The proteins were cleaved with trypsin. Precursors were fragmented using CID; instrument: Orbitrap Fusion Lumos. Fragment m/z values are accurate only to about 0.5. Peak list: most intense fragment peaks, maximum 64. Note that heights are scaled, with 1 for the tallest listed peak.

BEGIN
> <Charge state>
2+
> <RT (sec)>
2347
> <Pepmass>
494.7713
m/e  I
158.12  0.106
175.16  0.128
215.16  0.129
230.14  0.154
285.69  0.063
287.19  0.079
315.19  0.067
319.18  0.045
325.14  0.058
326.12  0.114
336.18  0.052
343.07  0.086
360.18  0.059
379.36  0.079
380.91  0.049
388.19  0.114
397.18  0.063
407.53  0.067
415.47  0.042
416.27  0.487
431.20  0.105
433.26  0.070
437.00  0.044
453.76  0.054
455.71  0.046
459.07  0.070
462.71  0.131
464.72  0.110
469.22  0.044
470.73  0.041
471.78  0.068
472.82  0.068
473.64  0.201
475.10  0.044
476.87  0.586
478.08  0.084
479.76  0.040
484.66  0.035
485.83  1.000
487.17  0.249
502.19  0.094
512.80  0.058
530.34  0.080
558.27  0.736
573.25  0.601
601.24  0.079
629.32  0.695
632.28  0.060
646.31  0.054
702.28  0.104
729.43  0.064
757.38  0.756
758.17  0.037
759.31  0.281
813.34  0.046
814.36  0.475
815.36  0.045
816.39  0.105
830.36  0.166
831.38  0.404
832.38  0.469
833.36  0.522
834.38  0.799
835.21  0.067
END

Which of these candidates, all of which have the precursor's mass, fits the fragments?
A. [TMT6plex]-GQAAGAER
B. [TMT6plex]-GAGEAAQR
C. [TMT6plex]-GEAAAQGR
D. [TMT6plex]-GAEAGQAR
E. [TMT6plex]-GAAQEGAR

The answer is [TMT6plex]-GEAAAQGR, option C.

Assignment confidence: near certain
Fragment annotation:
y1-17: 158.12
y1: 175.16
y2-17: 215.16
b1: 287.19
y3: 360.18
a2: 388.19
b2: 416.27
y4: 431.20
b3-18: 469.22
precursor-18^2+: 485.83
b3: 487.17
y5: 502.19
b4: 558.27
y6: 573.25
b5: 629.32
y7: 702.28
a6: 729.43
b6: 757.38
b7: 814.36
b7 isotope: 815.36